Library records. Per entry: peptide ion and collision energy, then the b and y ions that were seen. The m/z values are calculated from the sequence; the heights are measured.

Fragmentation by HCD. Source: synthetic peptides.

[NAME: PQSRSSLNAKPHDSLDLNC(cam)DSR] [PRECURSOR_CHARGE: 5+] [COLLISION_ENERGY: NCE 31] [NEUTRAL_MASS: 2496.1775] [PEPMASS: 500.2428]
m/z | 相対強度 | 帰属
:--- | :--- | :---
175.119 | 6 | y1
226.119 | 5 | b2
262.151 | 35 | y2
269.108 | 3 | y4++
322.162 | 2 | b6++
326.129 | 3 | y5++
377.178 | 14 | y3
435.234 | 3 | b12+++
435.725 | 7 | b8++
471.244 | 4 | b9++
473.576 | 6 | b13+++
502.587 | 26 | b14+++
535.291 | 4 | b10++
537.209 | 20 | y4
540.281 | 10 | b15+++
578.624 | 100 | b16+++
616.318 | 7 | b17+++
651.252 | 8 | y5
867.432 | 16 | b16++
$$$$

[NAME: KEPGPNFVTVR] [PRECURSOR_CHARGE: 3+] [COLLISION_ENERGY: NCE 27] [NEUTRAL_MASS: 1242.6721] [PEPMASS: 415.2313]
m/z | 相対強度 | 帰属
:--- | :--- | :---
175.119 | 10 | y1
188.121 | 2 | y3++
206.613 | 1 | b4++
237.655 | 3 | y4++
255.140 | 1 | b5++
258.145 | 4 | b2
274.187 | 6 | y2
311.190 | 1 | y5++
312.161 | 3 | b6++
355.198 | 2 | b3
375.235 | 100 | y3
385.695 | 8 | b7++
412.219 | 23 | b4
416.737 | 2 | y7++
435.229 | 1 | b8++
445.248 | 1 | y8++
474.303 | 43 | y4
485.753 | 1 | b9++
493.775 | 6 | y9++
509.272 | 3 | b5
621.372 | 16 | y5
623.315 | 27 | b6
735.415 | 4 | y6
770.383 | 15 | b7
832.468 | 1 | y7
869.452 | 1 | b8
889.489 | 1 | y8
$$$$

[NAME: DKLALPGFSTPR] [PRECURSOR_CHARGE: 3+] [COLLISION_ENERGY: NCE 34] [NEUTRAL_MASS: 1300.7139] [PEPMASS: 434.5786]
m/z | 相対強度 | 帰属
:--- | :--- | :---
136.589 | 1 | y2++
175.119 | 100 | y1
244.129 | 7 | b2
272.172 | 27 | y2
304.164 | 5 | y5++
319.697 | 3 | b6++
357.213 | 8 | b3
373.219 | 18 | y3
381.201 | 41 | y7++
428.250 | 31 | b4
460.251 | 82 | y4
529.803 | 2 | y10++
541.334 | 41 | b5
607.320 | 32 | y5
664.341 | 70 | y6
695.409 | 16 | b7
761.394 | 16 | y7
$$$$

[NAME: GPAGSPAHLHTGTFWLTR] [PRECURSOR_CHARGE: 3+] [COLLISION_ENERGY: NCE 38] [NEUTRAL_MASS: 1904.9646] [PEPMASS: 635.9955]
m/z | 相対強度 | 帰属
:--- | :--- | :---
155.081 | 85 | b2
175.119 | 29 | y1
226.119 | 20 | b3
276.167 | 7 | y2
283.140 | 6 | b4
389.251 | 11 | y3
559.791 | 8 | y9++
575.330 | 13 | y4
616.333 | 5 | y10++
684.862 | 9 | y11++
720.381 | 4 | y12++
722.398 | 12 | y5
768.907 | 19 | y13++
788.405 | 1 | b9
812.423 | 2 | y14++
823.446 | 9 | y6
840.934 | 6 | y15++
876.452 | 10 | y16++
880.468 | 42 | y7
981.515 | 61 | y8
1118.574 | 100 | y9
1231.658 | 45 | y10
1368.717 | 9 | y11
1439.754 | 5 | y12
$$$$

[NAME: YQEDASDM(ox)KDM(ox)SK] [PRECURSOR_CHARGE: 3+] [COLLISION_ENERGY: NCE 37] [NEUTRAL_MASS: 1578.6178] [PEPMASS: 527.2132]
m/z | 相対強度 | 帰属
:--- | :--- | :---
147.113 | 40 | y1
234.145 | 77 | y2
292.129 | 100 | b2
381.180 | 58 | y3
386.172 | 81 | y6++
443.686 | 16 | y7++
487.202 | 68 | y8++
496.207 | 68 | y4
522.720 | 75 | y9++
580.234 | 37 | y10++
624.302 | 52 | y5
644.755 | 48 | y11++
771.338 | 16 | y6
886.365 | 16 | y7
973.396 | 34 | y8
$$$$

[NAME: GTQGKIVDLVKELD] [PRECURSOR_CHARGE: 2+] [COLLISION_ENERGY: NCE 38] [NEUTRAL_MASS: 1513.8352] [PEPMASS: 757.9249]
m/z | 相対強度 | 帰属
:--- | :--- | :---
134.045 | 43 | y1
287.135 | 34 | b3
472.251 | 41 | b5
504.266 | 100 | y4
585.336 | 80 | b6
586.350 | 29 | y10++
603.335 | 33 | y5
634.864 | 29 | b12++
684.404 | 65 | b7
729.414 | 31 | y13++
799.431 | 48 | b8
912.515 | 73 | b9
1011.583 | 66 | b10
$$$$

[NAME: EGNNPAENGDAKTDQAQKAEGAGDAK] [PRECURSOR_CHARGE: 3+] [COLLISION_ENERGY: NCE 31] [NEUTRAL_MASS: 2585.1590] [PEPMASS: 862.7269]
m/z | 相対強度 | 帰属
:--- | :--- | :---
147.113 | 13 | y1
187.071 | 4 | b2
218.150 | 54 | y2
301.114 | 19 | b3
333.177 | 3 | y3
390.198 | 11 | y4
415.157 | 31 | b4
423.719 | 3 | y9++
461.235 | 4 | y5
487.749 | 1 | y10++
512.210 | 3 | b5
518.257 | 23 | y6
523.267 | 4 | y11++
583.247 | 5 | b6
587.297 | 15 | y12++
644.810 | 4 | y13++
647.299 | 14 | y7
712.290 | 4 | b7
718.337 | 31 | y8
759.381 | 8 | y15++
794.900 | 23 | y16++
826.333 | 2 | b8
846.432 | 16 | y9
852.413 | 8 | y17++
880.924 | 27 | y18++
934.922 | 6 | b18++
937.946 | 42 | y19++
970.441 | 3 | b19++
974.490 | 6 | y10
1002.467 | 30 | y20++
1034.962 | 5 | b20++
1037.985 | 20 | y21++
1045.527 | 7 | y11
1086.512 | 100 | y22++
1127.502 | 3 | b23++
1143.533 | 5 | y23++
1173.586 | 7 | y12
1185.016 | 7 | b24++
1288.613 | 4 | y13
1389.661 | 6 | y14
1413.588 | 3 | b14
1588.792 | 3 | y16
$$$$

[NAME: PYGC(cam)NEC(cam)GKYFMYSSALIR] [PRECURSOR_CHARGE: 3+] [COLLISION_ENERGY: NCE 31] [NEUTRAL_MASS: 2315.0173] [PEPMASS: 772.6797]
m/z | 相対強度 | 帰属
:--- | :--- | :---
175.119 | 40 | y1
261.123 | 30 | b2
288.203 | 7 | y2
318.145 | 14 | b3
401.287 | 9 | y3
472.324 | 10 | y4
478.175 | 11 | b4
559.356 | 26 | y5
592.218 | 5 | b5
615.239 | 12 | b10++
646.388 | 75 | y6
688.774 | 6 | b11++
718.374 | 6 | y12++
721.261 | 11 | b6
798.389 | 15 | y13++
809.452 | 100 | y7
862.910 | 8 | y14++
881.292 | 7 | b7
919.932 | 11 | y15++
938.313 | 6 | b8
940.492 | 88 | y8
999.947 | 14 | y16++
1028.458 | 77 | y17++
1066.408 | 15 | b9
1087.560 | 78 | y9
1109.990 | 59 | y18++
1229.471 | 5 | b10
1250.624 | 56 | y10
1378.719 | 6 | y11
1435.740 | 14 | y12
1595.771 | 6 | y13
$$$$

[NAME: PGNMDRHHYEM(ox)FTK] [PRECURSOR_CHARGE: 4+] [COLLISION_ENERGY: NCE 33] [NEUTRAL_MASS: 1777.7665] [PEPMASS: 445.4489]
m/z | 相対強度 | 帰属
:--- | :--- | :---
147.113 | 84 | y1
155.081 | 20 | b2
248.160 | 46 | y2
269.124 | 19 | b3
315.808 | 16 | b8+++
336.150 | 9 | b6++
336.157 | 9 | y5++
370.163 | 14 | b9+++
370.168 | 14 | y8+++
395.229 | 30 | y3
404.680 | 78 | b7++
413.177 | 100 | b10+++
417.689 | 3 | y6++
422.201 | 4 | y9+++
462.189 | 55 | b11+++
473.209 | 89 | b8++
486.218 | 30 | y7++
504.224 | 2 | y11+++
511.212 | 3 | b12+++
515.192 | 13 | b5
542.264 | 24 | y4
554.741 | 33 | b9++
554.748 | 33 | y8++
561.245 | 40 | y13+++
619.262 | 75 | b10++
632.798 | 5 | y9++
671.293 | 58 | b6
671.307 | 58 | y5
690.312 | 12 | y10++
692.780 | 36 | b11++
755.832 | 8 | y11++
766.314 | 3 | b12++
808.352 | 52 | b7
834.370 | 19 | y6
945.411 | 8 | b8
$$$$

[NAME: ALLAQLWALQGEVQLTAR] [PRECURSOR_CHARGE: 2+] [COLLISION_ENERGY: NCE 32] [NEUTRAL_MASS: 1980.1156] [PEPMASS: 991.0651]
m/z | 相対強度 | 帰属
:--- | :--- | :---
175.119 | 14 | y1
185.128 | 35 | b2
246.156 | 16 | y2
298.213 | 60 | b3
347.204 | 27 | y3
369.250 | 34 | b4
460.288 | 19 | y4
497.308 | 44 | b5
588.346 | 27 | y5
610.392 | 38 | b6
686.373 | 1 | y12++
687.415 | 24 | y6
796.472 | 20 | b7
816.457 | 14 | y7
867.509 | 25 | b8
873.479 | 100 | y8
980.593 | 9 | b9
1001.537 | 78 | y9
1108.651 | 3 | b10
1114.621 | 72 | y10
1165.673 | 2 | b11
1185.659 | 93 | y11
1371.738 | 81 | y12
1484.822 | 23 | y13
1612.881 | 7 | y14
1683.918 | 3 | y15
$$$$